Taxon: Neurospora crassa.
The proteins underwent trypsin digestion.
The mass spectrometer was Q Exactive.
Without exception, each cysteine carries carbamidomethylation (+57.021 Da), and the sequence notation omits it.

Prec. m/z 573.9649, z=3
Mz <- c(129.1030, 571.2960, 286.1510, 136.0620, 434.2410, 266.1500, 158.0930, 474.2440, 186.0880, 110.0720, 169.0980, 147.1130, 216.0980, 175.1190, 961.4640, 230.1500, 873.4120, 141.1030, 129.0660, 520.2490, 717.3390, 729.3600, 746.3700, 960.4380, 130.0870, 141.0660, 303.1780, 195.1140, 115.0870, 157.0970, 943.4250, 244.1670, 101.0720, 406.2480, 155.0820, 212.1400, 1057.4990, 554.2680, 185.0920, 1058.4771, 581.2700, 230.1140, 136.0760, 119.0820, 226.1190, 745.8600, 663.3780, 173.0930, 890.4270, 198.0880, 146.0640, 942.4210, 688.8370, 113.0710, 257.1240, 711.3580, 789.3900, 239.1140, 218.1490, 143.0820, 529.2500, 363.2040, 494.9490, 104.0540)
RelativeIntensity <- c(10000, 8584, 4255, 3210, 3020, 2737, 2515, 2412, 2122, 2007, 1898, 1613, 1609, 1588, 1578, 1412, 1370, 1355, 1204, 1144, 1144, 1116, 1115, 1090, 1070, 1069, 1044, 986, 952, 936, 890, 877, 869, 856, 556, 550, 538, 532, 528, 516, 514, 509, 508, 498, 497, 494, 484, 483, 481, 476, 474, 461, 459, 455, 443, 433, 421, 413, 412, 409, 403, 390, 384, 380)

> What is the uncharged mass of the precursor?
Result 1718.873 Da; calc: (m/z − 1.00728) × 3.

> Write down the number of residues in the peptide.
It has 18 residues.

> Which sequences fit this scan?
TKPPAPAPSGSGTPGNQR
Confidence in the match: secure

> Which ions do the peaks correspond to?
175.1190 y1+ +R
303.1780 y2+ +Q
474.2440 y4+ +GN
571.2960 y5+ +P
286.1510 y5++
729.3600 y7+ +GT
873.4120 y9+ +GS
960.4380 y10+ +S
1057.4990 y11+ +P
529.2500 y11++
745.8600 y16++
230.1500 b2+ +TK
663.3780 b7+
158.0930 y1-NH3+
554.2680 y5-NH3+
711.3580 y7-H2O+
942.4210 y10-H2O+
943.4250 y10-NH3+
520.2490 y11-H2O++
688.8370 y15-NH3++
212.1400 b2-H2O+
406.2480 b4-H2O+
266.1500 int. PPA
363.2040 int. PPAP
434.2410 int. PPAPA
101.0720 Imm-Q

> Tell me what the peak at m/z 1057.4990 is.
The peak at m/z 1057.4990 is assigned to y11+, which represents the last 11 residues (PSGSGTPGNQR), charge 1+.

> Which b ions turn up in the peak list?
b2 and b7.